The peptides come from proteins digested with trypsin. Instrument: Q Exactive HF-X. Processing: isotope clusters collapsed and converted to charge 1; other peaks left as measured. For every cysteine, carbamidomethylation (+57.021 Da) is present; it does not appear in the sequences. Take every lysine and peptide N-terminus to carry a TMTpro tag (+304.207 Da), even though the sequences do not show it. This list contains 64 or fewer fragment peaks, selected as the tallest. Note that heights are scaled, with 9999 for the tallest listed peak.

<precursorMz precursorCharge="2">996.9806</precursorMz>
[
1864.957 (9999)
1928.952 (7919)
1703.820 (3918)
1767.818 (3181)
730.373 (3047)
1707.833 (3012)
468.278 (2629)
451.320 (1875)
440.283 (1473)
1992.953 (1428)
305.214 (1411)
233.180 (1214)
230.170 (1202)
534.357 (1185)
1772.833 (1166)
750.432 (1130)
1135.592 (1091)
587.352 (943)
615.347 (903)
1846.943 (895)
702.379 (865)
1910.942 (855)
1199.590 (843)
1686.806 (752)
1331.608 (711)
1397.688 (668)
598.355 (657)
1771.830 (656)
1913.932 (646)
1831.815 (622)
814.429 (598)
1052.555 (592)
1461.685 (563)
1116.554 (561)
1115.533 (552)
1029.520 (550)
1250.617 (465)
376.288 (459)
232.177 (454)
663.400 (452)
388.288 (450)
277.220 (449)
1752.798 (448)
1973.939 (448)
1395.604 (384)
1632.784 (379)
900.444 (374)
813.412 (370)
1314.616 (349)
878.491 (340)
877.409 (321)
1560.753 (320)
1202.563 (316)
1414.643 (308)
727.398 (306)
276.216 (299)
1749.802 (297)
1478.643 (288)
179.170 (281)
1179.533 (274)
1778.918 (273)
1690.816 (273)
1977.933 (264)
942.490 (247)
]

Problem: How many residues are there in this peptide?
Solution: Residue count: 11.

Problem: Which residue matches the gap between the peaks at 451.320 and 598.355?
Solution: The spacing comes out at 147.035. That corresponds to methionine (M) with oxidation, residue mass 147.035.

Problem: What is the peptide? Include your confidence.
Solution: YFDM[Oxidation]SSQSEM[Oxidation]K - very strong, 99%

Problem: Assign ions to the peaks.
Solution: 730.37 (b3) | 468.28 (b1) | 451.32 (y1) | 440.28 (a1) | 1992.95 (prec) | 305.21 (intact tag) | 534.36 (y2-64) | 750.43 (y4-64) | 587.35 (a2) | 615.35 (b2) | 702.38 (a3) | 1199.59 (y8-64) | 1331.61 (b9-64) | 598.36 (y2) | 814.43 (y4) | 1052.56 (y7-64) | 1461.69 (y10-64) | 1116.55 (y7) | 1115.53 (b7-64) | 1029.52 (y6) | 663.40 (y3-64) | 1395.60 (b9) | 900.44 (b5-64) | 813.41 (b4-64) | 1314.62 (y9-64) | 878.49 (y5-64) | 877.41 (b4) | 1202.56 (b8-64) | 727.40 (y3) | 1478.64 (b10-64) | 1179.53 (b7) | 942.49 (y5)

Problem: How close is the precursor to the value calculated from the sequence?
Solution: The error is 0.0 ppm relative to the theoretical m/z of 996.9806.

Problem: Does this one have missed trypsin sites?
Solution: No missed sites.